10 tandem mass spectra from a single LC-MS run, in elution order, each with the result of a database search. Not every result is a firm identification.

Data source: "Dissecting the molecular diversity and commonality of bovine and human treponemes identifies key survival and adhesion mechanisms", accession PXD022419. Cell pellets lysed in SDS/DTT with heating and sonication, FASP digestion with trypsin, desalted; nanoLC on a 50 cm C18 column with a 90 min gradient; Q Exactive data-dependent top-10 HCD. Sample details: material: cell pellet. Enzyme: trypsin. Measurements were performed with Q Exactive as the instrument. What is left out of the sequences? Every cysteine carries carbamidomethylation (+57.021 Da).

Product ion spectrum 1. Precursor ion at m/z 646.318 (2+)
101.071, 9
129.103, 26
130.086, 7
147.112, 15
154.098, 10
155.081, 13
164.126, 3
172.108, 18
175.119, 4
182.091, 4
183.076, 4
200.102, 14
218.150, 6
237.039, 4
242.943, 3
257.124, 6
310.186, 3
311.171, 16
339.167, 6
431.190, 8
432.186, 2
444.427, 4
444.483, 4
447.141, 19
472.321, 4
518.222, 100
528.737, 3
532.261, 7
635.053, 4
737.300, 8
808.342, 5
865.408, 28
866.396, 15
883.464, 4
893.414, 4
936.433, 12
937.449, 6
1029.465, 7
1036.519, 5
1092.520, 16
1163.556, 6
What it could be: {"QAGVAPAEEQAAK + a sodium ion in place of a proton (+21.982 Da) (site open)": 0.90}
Explained peaks: 101.071 a1, 129.103 y1-H2O, 130.086 y1-NH3, 147.112 y1, 172.108 a2, 182.091 b2-H2O, 183.076 b2-NH3, 200.102 b2, 218.150 y2, 257.124 b3, 339.167 b4-NH3, 865.408 y8, 936.433 y9, 1092.520 y11, 1163.556 y12

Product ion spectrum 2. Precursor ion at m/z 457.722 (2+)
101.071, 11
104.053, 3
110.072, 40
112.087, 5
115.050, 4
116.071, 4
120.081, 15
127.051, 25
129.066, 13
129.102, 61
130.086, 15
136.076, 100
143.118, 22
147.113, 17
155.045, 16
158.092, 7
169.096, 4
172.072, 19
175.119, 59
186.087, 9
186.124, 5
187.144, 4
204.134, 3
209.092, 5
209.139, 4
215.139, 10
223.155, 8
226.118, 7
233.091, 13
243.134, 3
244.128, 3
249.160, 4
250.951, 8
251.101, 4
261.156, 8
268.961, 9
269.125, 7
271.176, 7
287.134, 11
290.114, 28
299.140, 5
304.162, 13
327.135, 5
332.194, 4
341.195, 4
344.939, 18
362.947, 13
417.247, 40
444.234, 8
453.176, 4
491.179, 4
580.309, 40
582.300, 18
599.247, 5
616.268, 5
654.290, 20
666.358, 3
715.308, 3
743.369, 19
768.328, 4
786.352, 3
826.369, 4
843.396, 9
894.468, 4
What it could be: {"AGGIAFDNK and a sodium ion in place of a proton (+21.982 Da), position not fixed by the fragments": 0.90, "GNYYIER": 0.05}
Different peptides fit this precursor.
Explained peaks (top candidate): 101.071 a2, 120.081 immonium F, 129.066 b2, 129.102 y1-H2O, 130.086 y1-NH3, 147.113 y1, 158.092 a3, 186.087 b3, 244.128 y2-NH3, 261.156 y2, 599.247 y5-NH3, 616.268 y5, 654.290 b7, 768.328 b8, 826.369 y8-NH3, 843.396 y8

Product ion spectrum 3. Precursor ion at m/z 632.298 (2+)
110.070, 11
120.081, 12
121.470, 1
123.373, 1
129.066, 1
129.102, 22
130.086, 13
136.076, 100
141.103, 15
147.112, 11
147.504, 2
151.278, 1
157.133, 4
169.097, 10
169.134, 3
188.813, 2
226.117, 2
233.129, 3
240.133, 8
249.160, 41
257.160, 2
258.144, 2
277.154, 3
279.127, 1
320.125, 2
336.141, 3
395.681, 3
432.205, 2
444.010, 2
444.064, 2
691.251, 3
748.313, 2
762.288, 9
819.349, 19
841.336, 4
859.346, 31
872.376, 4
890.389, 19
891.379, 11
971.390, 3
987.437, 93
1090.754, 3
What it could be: {"YLPAAYTEGEK with a sodium ion in place of a proton (+21.982 Da); the site is not settled": 0.90}
Explained peaks: 129.102 y1-H2O, 130.086 y1-NH3, 136.076 immonium Y, 141.103 int. PA-CO, 147.112 y1, 169.097 int. PA, 240.133 int. PAA, 249.160 a2, 258.144 y2-H2O, 277.154 b2, 748.313 y6, 819.349 y7, 872.376 y8-H2O, 890.389 y8, 987.437 y9

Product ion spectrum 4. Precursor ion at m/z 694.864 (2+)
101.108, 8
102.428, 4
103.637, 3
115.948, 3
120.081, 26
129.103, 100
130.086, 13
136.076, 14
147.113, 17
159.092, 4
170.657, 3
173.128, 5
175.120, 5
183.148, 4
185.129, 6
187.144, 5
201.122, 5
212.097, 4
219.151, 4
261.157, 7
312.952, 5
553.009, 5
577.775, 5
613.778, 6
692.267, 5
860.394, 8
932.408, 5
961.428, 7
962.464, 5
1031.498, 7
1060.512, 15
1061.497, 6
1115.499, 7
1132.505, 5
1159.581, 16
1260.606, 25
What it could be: {"KTVVTGIEMFNK and a sodium ion in place of a proton (+21.982 Da), position not fixed by the fragments": 0.90}
Explained peaks: 101.108 a1, 120.081 immonium F, 129.103 y1-H2O, 130.086 y1-NH3, 147.113 y1, 261.157 y2, 860.394 y7, 961.428 y8, 1060.512 y9, 1159.581 y10, 1260.606 y11

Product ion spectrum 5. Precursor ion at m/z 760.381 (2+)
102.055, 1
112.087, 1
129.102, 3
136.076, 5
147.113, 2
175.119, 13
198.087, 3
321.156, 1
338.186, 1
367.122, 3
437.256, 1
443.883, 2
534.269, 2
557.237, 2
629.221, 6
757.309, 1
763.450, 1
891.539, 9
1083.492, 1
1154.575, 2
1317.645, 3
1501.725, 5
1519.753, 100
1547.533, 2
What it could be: {"GSAEFDKVINVYR with a sodium ion in place of a proton (+21.982 Da) (unlocalised)": 0.90}
Explained peaks: 112.087 immonium R-NH3, 136.076 immonium Y, 175.119 y1, 198.087 b3-H2O, 321.156 y2-NH3, 338.186 y2, 367.122 b4, 437.256 y3, 534.269 y4-NH3, 629.221 b6, 757.309 b7, 763.450 y6, 891.539 y7, 1083.492 b10, 1519.753 parent

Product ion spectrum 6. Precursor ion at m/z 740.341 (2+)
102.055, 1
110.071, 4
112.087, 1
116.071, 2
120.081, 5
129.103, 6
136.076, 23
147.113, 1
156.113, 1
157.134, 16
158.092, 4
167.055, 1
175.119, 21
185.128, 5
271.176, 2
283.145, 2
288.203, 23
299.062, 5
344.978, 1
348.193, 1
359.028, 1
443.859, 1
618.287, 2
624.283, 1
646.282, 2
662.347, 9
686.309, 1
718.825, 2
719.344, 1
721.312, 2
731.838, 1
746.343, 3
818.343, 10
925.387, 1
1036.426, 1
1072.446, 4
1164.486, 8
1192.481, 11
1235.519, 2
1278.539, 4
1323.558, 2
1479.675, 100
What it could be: {"AIYFEGDSGTELR plus a sodium ion in place of a proton (+21.982 Da), site not determined": 0.65, "ALYFEGDSGTELR and a sodium ion in place of a proton (+21.982 Da), position not fixed by the fragments": 0.25}
The I/L forms fit the peaks equally well.
Explained peaks (top candidate): 102.055 immonium E, 112.087 immonium R-NH3, 120.081 immonium F, 136.076 immonium Y, 157.134 a2, 158.092 y1-NH3, 175.119 y1, 185.128 b2, 271.176 y2-NH3, 288.203 y2, 348.193 b3, 618.287 a5, 646.282 b5, 662.347 y6, 731.838 parent-NH3++, 818.343 b7, 1164.486 a11, 1192.481 b11, 1278.539 y11-NH3, 1479.675 parent

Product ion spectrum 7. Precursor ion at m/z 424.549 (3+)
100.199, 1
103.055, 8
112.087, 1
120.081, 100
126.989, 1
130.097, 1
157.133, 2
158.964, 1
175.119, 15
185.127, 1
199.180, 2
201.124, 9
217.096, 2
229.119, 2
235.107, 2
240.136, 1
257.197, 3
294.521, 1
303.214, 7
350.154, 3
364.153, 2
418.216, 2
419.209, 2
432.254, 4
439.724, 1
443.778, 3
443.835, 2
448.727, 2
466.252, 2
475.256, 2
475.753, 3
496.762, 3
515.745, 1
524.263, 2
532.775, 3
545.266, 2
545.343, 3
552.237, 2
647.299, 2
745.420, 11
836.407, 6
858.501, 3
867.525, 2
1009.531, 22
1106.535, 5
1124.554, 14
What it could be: {"FDILAEIEKR + a calcium ion in place of two protons (+37.947 Da) (site open)": 0.90}
Explained peaks: 112.087 immonium R-NH3, 120.081 immonium F, 157.133 int. LA-CO, 175.119 y1, 185.127 int. LA, 201.124 int. DI-CO, 229.119 int. DI, 235.107 a2, 303.214 y2, 432.254 y3, 439.724 y7-H2O++, 448.727 y7++, 496.762 y8-NH3++, 545.343 y4, 1009.531 y8, 1106.535 y9-H2O, 1124.554 y9

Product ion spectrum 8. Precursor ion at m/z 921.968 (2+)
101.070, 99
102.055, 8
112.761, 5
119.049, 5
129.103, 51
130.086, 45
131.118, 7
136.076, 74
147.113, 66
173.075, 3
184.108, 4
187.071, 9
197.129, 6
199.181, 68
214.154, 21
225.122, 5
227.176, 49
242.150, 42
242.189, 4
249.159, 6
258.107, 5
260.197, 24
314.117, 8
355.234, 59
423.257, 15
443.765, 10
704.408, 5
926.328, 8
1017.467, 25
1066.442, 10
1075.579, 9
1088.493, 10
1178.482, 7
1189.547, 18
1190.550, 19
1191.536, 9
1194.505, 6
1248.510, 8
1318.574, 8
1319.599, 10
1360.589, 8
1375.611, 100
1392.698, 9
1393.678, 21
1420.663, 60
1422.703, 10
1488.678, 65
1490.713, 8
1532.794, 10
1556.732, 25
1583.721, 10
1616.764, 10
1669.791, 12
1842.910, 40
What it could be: {"ILQLGETAPASMGEYLK + a sodium ion in place of a proton (+21.982 Da) (site open)": 0.90}
Explained peaks: 101.070 immonium Q, 102.055 immonium E, 129.103 y1-H2O, 130.086 y1-NH3, 136.076 immonium Y, 147.113 y1, 187.071 int. GE, 199.181 a2, 214.154 int. LQ-CO, 227.176 b2, 242.150 int. LQ, 260.197 y2, 355.234 b3, 423.257 y3, 1017.467 y9, 1088.493 y10, 1189.547 y11, 1190.550 y11 isotope, 1318.574 y12, 1375.611 y13, 1420.663 b14, 1488.678 y14, 1583.721 b15, 1616.764 y15, 1842.910 parent

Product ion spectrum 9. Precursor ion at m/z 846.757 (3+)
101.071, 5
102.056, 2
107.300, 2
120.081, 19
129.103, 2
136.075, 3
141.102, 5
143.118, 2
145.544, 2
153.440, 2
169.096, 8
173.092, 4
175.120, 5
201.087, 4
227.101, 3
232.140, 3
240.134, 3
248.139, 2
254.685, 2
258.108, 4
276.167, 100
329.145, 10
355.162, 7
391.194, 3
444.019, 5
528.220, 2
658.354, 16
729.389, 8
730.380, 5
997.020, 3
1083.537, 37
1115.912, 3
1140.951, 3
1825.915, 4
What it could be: {"AEQFFDSTFVGILPAADAPGIN(+0.98)TR": 0.90}
Modifications: deamidation on N22
Matched intensity: 83%
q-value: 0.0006
Explained peaks: 101.071 immonium Q, 102.056 immonium E, 120.081 immonium F, 141.102 int. PA-CO, 169.096 int. PA, 173.092 a2, 175.120 y1, 201.087 b2, 240.134 int. PAA, 258.108 int. EQ, 276.167 y2, 329.145 b3, 355.162 int. PAAD, 391.194 y3, 658.354 y6, 729.389 y7, 1083.537 y11

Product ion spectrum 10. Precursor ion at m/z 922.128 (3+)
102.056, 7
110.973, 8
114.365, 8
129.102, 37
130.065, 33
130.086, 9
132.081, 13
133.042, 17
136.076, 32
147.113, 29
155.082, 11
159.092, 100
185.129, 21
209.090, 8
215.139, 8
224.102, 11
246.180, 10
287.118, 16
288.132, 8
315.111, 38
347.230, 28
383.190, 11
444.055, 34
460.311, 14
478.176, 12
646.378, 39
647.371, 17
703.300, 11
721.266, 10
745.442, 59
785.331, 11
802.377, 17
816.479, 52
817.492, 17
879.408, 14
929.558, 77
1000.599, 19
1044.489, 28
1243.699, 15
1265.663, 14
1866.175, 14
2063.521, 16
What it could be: {"N(+0.98)GDKTWVLEPGCYGWALAVGEITVK": 0.85, "something else": 0.15}
Modifications: deamidation on N1
Matched intensity: 73%
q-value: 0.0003
Explained peaks: 102.056 immonium E, 129.102 y1-H2O, 130.086 y1-NH3, 133.042 immonium C(cam), 136.076 immonium Y, 147.113 y1, 155.082 int. PG, 159.092 immonium W, 185.129 int. AL, 215.139 int. IT, 246.180 y2, 288.132 int. TW, 315.111 int. PGC, 347.230 y3, 460.311 y4, 478.176 int. PGCY, 646.378 y6, 703.300 b6, 745.442 y7, 802.377 b7, 816.479 y8, 929.558 y9, 1000.599 y10, 1044.489 b9, 1243.699 y12